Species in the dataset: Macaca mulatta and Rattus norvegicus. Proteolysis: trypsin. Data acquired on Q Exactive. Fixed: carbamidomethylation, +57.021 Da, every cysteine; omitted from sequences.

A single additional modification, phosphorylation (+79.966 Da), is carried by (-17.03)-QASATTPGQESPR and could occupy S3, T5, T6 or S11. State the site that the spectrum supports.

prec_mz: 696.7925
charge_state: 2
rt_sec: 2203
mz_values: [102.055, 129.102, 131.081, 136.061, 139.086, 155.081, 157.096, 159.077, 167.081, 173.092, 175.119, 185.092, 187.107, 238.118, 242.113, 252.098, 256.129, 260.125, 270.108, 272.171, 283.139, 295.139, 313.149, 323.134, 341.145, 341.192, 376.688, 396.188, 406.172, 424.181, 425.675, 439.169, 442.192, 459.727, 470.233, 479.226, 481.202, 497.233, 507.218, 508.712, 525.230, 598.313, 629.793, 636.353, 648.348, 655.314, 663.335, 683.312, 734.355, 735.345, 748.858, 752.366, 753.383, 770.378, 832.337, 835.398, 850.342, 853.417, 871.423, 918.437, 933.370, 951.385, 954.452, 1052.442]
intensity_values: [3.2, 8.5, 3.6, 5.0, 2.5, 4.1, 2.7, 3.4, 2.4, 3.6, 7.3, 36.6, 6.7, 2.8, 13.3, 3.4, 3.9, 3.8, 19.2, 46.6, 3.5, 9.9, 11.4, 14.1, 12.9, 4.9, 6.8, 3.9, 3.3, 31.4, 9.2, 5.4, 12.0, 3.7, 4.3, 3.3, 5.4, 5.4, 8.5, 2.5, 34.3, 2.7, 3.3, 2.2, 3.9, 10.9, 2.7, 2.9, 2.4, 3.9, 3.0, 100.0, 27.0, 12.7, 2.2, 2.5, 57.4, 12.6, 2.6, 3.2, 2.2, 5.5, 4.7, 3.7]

Evidence: y7 2+ at 425.675, y3 at 439.169 and y7 at 850.342. Fits S11. Does not fit T6. y7 2+ at 425.675, b5 at 442.192 and y7 at 850.342 will fit S11 but will not fit T5. S11 fits b3 at 270.108, b4 at 341.145 and y7 at 850.342; the alternative, S3, fails to. The modification is assigned to S11: (-17.03)-QASATTPGQES(+79.97)PR.

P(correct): 0.99
What each peak is: 175.119 y1 +R | 272.171 y2 +P | 439.169 y3 +S(+79.97) | 850.342 y7 | 425.675 y7 2+ | 951.385 y8 +T | 1052.442 y9 +T | 270.108 b3 +(-17.03)-QAS | 341.145 b4 +A | 442.192 b5 +T | 341.192 y3-H3PO4 | 470.233 y4-H3PO4 | 655.314 y6-H3PO4 | 752.366 y7-H3PO4 | 832.337 y7-H2O | 376.688 y7-H3PO4 2+ | 853.417 y8-H3PO4 | 252.098 b3-H2O | 323.134 b4-H2O | 424.181 b5-H2O | 525.230 b6-H2O | 155.081 a2 | 242.113 a3 | 313.149 a4 | 131.081 internal AS-CO | 159.077 internal AS | 173.092 internal AT | 238.118 internal TPG-H2O | 256.129 internal TPG | 260.125 internal SAT | 283.139 internal PGQ | 102.055 imm(E)